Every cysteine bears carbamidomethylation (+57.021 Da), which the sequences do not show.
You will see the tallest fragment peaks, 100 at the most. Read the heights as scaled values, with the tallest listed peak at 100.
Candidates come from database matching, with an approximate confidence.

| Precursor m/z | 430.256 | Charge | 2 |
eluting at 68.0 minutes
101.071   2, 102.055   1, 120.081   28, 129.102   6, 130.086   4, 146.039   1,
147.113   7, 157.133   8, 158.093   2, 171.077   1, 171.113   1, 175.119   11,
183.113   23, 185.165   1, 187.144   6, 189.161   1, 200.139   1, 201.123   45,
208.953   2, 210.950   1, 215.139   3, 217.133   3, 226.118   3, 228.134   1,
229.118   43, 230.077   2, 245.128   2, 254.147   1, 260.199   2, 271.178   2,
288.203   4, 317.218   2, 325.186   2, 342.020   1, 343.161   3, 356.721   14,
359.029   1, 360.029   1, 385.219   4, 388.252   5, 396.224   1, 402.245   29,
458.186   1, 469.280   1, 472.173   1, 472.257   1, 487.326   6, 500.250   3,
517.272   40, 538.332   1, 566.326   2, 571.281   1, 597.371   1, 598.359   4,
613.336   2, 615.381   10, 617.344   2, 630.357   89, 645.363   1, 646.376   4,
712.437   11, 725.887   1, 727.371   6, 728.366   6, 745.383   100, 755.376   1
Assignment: FPQVAGLK
Conf.: confident, 99%
Runners-up: nothing close
Elemental formula: C41H66N10O10
Calculated monoisotopic mass: 858.4963 Da
Share of listed intensity explained: 19%
Cleavages seen: 7 of 7
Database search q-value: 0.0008
Precursor neutral mass: 858.497 Da
Peak labels: 147.113 y1 +K, 260.199 y2 +L, 317.218 y3 +G, 388.252 y4 +A, 487.326 y5 +V, 615.381 y6 +Q, 712.437 y7 +P, 356.721 y7^2+, 245.128 b2 +FP, 472.257 b4 +QV, 129.102 y1-18, 130.086 y1-17, 598.359 y6-17, 217.133 a2, 101.071 Q immonium, 120.081 F immonium

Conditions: The enzyme used for digestion was trypsin. Instrument used: Orbitrap Exploris 480. Fragmentation used: HCD.